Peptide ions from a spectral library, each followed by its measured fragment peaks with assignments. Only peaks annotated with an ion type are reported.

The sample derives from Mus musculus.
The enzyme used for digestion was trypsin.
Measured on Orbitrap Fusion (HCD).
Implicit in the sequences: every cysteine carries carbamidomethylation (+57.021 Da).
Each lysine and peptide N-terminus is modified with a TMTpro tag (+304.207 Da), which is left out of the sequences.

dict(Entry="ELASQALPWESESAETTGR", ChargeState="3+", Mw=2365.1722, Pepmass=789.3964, peakList={159.0919: (13, "Imm-W"), 175.1190: (14, "y1"), 216.0988: (12, "internal SQ"), 256.1450: (23, "internal PW-CO"), 284.1399: (27, "internal PW"), 305.2153: (12, "tag ion"), 413.1826: (17, "internal PWE"), 434.2593: (23, "b1"), 547.3433: (58, "b2"), 618.3804: (56, "b3"), 634.3167: (11, "y6"), 687.4016: (22, "b4-H2O"), 705.4130: (19, "b4"), 721.3491: (26, "y7"), 815.4620: (10, "b5-H2O"), 833.4723: (41, "b5"), 850.3918: (10, "y8"), 904.5083: (78, "b6"), 937.4250: (50, "y9"), 1017.5921: (28, "b7"), 1066.4663: (40, "y10"), 1252.5452: (26, "y11"), 1349.5991: (100, "y12")})
How sure: confident